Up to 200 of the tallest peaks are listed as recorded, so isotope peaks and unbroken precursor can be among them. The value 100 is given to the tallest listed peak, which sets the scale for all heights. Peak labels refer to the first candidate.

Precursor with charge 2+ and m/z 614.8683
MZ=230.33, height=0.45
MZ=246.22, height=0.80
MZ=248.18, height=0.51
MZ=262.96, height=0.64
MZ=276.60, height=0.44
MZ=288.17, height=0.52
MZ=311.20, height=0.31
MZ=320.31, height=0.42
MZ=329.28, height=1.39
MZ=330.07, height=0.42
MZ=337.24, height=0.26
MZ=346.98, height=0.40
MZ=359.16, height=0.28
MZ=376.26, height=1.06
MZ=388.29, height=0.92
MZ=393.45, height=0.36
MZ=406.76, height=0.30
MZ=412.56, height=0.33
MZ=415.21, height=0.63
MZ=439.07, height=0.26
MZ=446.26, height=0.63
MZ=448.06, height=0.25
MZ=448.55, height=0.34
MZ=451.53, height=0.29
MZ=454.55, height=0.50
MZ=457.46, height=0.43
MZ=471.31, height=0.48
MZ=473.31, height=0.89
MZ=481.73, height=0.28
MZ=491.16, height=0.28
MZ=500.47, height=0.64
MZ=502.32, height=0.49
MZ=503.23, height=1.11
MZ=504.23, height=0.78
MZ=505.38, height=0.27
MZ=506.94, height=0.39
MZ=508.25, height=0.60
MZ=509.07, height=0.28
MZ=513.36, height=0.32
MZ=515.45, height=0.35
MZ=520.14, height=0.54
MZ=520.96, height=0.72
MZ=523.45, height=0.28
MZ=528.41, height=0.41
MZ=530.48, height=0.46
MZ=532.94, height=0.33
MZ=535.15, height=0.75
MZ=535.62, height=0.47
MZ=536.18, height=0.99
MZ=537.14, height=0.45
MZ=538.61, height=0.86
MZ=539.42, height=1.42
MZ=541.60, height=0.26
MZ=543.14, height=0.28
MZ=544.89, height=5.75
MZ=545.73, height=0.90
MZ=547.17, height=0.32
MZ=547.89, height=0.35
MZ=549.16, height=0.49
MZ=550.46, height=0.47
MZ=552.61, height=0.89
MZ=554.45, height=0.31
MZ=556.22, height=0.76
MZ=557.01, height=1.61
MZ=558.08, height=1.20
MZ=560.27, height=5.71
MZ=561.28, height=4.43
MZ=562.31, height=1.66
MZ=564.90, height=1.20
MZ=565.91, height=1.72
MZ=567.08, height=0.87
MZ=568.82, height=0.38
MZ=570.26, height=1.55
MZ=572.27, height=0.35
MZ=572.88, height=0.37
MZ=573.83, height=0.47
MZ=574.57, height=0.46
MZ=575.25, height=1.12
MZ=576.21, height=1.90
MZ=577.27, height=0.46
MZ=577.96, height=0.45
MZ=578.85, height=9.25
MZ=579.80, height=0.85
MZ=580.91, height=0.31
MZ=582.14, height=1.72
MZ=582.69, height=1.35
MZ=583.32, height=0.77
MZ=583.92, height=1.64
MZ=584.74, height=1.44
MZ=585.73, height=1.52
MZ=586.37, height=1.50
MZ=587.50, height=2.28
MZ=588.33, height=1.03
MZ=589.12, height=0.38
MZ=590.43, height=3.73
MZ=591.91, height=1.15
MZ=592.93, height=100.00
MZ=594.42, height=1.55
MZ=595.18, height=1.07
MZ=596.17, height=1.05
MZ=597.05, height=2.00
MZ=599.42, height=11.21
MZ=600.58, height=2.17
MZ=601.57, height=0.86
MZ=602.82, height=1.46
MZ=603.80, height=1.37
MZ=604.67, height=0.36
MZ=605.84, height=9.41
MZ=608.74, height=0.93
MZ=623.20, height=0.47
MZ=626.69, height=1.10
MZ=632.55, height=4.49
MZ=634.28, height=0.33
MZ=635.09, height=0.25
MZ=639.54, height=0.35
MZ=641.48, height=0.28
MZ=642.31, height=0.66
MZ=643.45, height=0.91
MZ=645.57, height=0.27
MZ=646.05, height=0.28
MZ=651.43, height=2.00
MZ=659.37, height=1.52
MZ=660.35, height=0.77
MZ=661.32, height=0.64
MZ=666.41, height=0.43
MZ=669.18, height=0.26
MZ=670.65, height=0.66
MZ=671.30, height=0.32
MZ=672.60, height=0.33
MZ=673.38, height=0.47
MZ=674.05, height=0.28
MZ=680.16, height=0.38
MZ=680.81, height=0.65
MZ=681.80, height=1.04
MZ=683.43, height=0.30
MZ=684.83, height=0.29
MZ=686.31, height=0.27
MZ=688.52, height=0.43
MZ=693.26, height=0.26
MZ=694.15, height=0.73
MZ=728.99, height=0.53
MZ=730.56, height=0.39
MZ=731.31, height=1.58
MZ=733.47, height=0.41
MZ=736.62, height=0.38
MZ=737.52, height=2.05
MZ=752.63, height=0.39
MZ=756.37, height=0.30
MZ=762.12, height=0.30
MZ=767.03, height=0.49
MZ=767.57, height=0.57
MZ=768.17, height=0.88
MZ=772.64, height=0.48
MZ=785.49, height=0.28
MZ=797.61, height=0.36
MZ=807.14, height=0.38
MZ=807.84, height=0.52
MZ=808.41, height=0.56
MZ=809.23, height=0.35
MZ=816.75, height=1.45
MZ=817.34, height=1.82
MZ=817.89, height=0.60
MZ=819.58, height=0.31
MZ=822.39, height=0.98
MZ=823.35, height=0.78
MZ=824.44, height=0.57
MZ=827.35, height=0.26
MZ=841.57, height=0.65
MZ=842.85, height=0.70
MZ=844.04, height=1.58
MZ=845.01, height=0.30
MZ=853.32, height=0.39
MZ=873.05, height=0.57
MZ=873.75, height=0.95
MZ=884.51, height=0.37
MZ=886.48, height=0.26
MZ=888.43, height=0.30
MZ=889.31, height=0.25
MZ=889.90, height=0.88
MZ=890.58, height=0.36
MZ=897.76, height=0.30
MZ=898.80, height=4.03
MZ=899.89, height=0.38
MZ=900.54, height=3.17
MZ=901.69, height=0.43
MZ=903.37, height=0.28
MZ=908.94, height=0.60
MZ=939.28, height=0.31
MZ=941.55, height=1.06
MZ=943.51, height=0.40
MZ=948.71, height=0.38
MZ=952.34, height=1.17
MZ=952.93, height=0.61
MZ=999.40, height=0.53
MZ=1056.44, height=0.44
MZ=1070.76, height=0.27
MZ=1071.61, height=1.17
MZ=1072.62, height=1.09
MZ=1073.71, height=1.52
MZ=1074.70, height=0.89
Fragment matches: {"900.54": "y7", "605.84": "precursor-H2O^2", "901.69": "y7 13C"}
ID: [TMT6plex]-VQNLVDRR
Est. probability: 85%
Mods: a TMT 6/10/11-plex tag on the N-terminus
Chemical formula: C49[13C]4H94N17[15N]O15
Calculated mass: 1227.7251 Da
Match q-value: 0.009
From protein: tRNA N(3)-cytidine methyltransferase METTL2 (Mettl2, Q8BMK1)
Taxon: Mus musculus
Residues whose order the peaks leave open: Q2-R8

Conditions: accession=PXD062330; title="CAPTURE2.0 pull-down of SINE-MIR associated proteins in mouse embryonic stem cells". Source species: Mus musculus. Conditions of this sample: strain: embryonic stem cells; material: cells; extract: CAPTURE2.0 biotin pull-down (biotinylated dCas9 with MIR-targeting sgRNAs). Digestion: trypsin. Instrument and fragmentation method: Orbitrap Eclipse, CID. Fragment masses are of low resolution, good to about 0.5 m/z.